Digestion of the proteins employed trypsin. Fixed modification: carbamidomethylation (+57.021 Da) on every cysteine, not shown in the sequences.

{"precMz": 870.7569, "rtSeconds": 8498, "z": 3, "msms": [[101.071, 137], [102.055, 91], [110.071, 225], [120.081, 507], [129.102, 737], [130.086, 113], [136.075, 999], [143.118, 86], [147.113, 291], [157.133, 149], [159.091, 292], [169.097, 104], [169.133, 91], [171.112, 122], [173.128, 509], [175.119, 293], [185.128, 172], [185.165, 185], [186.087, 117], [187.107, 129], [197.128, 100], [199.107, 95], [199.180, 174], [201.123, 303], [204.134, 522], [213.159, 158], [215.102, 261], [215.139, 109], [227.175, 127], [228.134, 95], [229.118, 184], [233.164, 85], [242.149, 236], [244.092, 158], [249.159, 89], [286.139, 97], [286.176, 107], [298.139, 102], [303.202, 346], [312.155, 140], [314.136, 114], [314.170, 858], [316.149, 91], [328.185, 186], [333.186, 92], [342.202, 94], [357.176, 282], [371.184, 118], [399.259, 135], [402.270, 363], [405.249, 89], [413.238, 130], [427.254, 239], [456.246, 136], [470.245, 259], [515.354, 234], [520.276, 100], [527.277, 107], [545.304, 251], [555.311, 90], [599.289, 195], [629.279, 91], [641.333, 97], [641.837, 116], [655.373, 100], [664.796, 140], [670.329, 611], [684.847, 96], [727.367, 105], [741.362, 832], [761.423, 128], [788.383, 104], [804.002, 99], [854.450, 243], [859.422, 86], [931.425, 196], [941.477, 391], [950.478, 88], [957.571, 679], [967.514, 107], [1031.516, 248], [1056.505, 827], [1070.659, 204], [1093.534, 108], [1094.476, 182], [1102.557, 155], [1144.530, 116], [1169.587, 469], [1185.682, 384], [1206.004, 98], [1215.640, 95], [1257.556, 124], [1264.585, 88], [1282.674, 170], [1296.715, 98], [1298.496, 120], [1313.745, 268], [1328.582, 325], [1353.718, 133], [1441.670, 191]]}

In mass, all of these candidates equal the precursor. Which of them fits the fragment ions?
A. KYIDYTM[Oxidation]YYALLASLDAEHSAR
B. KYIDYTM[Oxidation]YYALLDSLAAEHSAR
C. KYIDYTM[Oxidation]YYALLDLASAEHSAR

KYIDYTM[Oxidation]YYALLDSLAAEHSAR, choice B. b and y ion matches: 19 for A, 23 for B and 20 for C.

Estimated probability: 99%
What each peak is:
m/z 175.119: y1+
m/z 333.186: y3+
m/z 470.245: y4+
m/z 599.289: y5+
m/z 670.329: y6+
m/z 741.362: y7+
m/z 371.184: y7++
m/z 854.450: y8+
m/z 941.477: y9+
m/z 1056.505: y10+
m/z 1169.587: y11+
m/z 1282.674: y12+
m/z 641.837: y12++
m/z 1353.718: y13+
m/z 405.249: b3+
m/z 520.276: b4+
m/z 931.425: b7+
m/z 1094.476: b8+
m/z 1257.556: b9+
m/z 629.279: b9++
m/z 1328.582: b10+
m/z 664.796: b10++
m/z 1441.670: b11+
m/z 1264.585: b10-CH4SO+
m/z 298.139: LDS-H2O internal
m/z 316.149: LDS internal
m/z 342.202: LLD internal
m/z 413.238: ALLD internal
m/z 102.055: Imm-E
m/z 110.071: Imm-H
m/z 136.075: Imm-Y